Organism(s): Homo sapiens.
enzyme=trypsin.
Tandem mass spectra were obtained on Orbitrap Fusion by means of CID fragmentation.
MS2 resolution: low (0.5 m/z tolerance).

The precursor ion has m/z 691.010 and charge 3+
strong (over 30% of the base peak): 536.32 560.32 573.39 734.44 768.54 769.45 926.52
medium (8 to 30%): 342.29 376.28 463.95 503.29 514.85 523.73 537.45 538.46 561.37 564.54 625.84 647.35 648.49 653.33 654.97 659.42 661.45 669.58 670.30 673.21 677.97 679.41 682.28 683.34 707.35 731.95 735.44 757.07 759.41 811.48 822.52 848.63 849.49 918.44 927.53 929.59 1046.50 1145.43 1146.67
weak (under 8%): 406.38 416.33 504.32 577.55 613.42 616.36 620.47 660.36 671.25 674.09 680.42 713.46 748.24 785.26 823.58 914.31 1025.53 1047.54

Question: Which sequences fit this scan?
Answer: (+229.16)-DSSQSPSQVDQFC(+57.02)K(+229.16)
How sure: confident

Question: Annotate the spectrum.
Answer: b(12)++ 768.54, y(2) 536.32, b(9)++ 573.39, y(5) 926.52, b(5) 734.44, y(1) 376.28, y(9)++ 669.58, y(3) 683.34, y(2) M+1 537.45, y(5) M+1 927.53, b(4) 647.35, b(9)-H2O++ 564.54, b(13)++ 848.63, y(5)++ 463.95, b(9) 1145.43, b(8) 1046.50, b(5) M+1 735.44, y(4) 811.48, y(3)++ 342.29, b(4) M+1 648.49, b(7) 918.44, b(8)-H2O++ 514.85, b(12)-H2O++ 759.41, b(8)++ 523.73, y(7)++ 577.55, y(6) 1025.53, b(8) M+1 1047.54, y(4)++ 406.38

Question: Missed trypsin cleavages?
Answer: None.

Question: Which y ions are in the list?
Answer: y1, y2, y3, y4, y5, y6, y7 and y9.

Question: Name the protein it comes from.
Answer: Ras-related protein Rab-32 (RAB32, Q13637), residues 150 to 163.